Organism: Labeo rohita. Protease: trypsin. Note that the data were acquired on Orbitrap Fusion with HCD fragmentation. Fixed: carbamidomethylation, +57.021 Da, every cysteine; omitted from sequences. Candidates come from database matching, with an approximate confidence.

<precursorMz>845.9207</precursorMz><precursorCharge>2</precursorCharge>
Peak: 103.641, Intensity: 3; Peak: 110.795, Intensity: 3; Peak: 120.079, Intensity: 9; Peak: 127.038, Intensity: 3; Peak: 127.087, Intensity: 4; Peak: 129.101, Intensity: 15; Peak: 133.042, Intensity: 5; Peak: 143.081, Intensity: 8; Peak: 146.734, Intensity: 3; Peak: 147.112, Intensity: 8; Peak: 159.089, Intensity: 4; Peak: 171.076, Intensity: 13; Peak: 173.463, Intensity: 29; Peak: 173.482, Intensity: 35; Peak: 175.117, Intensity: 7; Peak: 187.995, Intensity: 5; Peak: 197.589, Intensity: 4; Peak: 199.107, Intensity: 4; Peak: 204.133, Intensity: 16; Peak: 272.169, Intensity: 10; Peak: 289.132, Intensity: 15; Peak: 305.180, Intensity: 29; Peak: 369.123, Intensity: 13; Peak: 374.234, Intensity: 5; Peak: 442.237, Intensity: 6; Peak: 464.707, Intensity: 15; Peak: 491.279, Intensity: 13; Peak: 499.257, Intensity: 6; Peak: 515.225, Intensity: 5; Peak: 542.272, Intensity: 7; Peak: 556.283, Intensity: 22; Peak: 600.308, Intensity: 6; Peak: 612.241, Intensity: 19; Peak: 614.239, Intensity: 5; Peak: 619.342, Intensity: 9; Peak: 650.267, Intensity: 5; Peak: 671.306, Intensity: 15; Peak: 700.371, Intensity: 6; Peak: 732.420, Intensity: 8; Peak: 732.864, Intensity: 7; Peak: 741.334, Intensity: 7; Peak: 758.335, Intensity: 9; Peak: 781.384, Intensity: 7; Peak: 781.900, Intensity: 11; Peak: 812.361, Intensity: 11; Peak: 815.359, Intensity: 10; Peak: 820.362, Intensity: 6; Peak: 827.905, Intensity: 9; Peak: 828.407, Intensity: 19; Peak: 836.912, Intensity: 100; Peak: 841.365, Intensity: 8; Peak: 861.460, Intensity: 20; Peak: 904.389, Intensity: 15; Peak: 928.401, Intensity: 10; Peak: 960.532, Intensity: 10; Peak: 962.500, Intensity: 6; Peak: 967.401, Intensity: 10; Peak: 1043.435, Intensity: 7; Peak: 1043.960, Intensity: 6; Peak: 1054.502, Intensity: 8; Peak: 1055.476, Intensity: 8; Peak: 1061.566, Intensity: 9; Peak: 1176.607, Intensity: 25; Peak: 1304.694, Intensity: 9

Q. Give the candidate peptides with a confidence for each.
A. EPCKDTVEIQSVTGK - almost certain

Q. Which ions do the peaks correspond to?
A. y1 = 147.112; y2 = 204.133; y3 = 305.180; y5 = 491.279; y6 = 619.342; y7 = 732.420; y8 = 861.460; y9 = 960.532; y10 = 1061.566; y11 = 1176.607; y12 = 1304.694; y13²⁺ = 732.864; y14²⁺ = 781.384; b4 = 515.225; y1-H2O = 129.101; b3-H2O = 369.123; b5-H2O = 612.241; b7-H2O = 812.361; b9-NH3 = 1055.476; a2 = 199.107; precursor-H2O²⁺ = 836.912; int CK = 289.132; Imm-C(cam) = 133.042